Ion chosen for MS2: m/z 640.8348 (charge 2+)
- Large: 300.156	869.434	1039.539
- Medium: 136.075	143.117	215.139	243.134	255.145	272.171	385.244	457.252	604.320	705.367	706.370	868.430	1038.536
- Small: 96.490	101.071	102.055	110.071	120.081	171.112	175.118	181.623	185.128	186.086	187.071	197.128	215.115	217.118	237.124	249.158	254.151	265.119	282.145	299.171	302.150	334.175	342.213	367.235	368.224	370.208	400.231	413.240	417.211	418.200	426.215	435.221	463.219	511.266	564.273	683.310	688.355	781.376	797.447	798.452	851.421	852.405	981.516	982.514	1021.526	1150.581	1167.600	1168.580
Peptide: LEGIYTFGQPR - confident, 99%
Modified residues: none
Molecular formula: C59H89N15O17
Monoisotopic mass: 1279.6561 Da
Mass error: -0.8 ppm
Matched intensity: 55%
Backbone bonds with an ion: 9 of 10
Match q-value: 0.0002
Measured neutral mass: 1279.655 Da
Order taken from the database: L1-E2
Identified fragments: 101.071 is Q immonium; 102.055 is E immonium; 120.081 is F immonium; 136.075 is Y immonium; 143.117 is int GI-CO; 171.112 is int GI; 175.118 is y1; 186.086 is int GQ; 187.071 is int EG; 215.139 is a2; 237.124 is int YT-CO; 243.134 is b2; 255.145 is y2-NH3; 265.119 is int YT; 272.171 is y2; 282.145 is b3-H2O; 300.156 is b3; 334.175 is int GIY; 385.244 is a4; 400.231 is y3; 413.240 is b4; 435.221 is int GIYT; 457.252 is y4; 463.219 is int EGIY; 604.320 is y5; 705.367 is y6; 868.430 is y7; 981.516 is y8; 1038.536 is y9

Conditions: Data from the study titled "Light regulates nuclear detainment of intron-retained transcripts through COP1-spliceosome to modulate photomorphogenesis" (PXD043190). Material from Arabidopsis thaliana was analysed. Sample details: genotype: DCS3 overexpression (HA tag); treatment: immunoprecipitation bait DCS3 (HA tag). For digestion, trypsin was used. Instrument: Orbitrap Fusion; fragmentation: HCD.